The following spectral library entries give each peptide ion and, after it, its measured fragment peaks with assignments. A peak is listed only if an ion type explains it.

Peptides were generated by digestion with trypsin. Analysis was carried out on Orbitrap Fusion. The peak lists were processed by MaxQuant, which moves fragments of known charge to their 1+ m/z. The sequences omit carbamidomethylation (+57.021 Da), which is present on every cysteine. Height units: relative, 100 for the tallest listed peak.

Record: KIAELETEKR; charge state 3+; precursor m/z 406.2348
101.107: 9% [a(1)+]
102.055: 76% [immonium E]
112.086: 10% [immonium R-NH3]
158.092: 13% [y(1)-NH3+]
175.119: 100% [y(1)+]
303.213: 52% [y(2)+]
314.171: 17% [internal-IAE]
388.217: 20% [y(6)++]
425.237: 10% [b(4)-NH3+]
432.255: 27% [y(3)+]
442.262: 18% [b(4)+]
443.732: 10% [y(7)-H2O++]
488.263: 36% [y(8)++]
533.306: 96% [y(4)+]
644.338: 18% [y(5)-H2O+]
662.342: 68% [y(5)+]
775.425: 32% [y(6)+]
904.468: 22% [y(7)+]
975.510: 16% [y(8)+]
Confidence: very high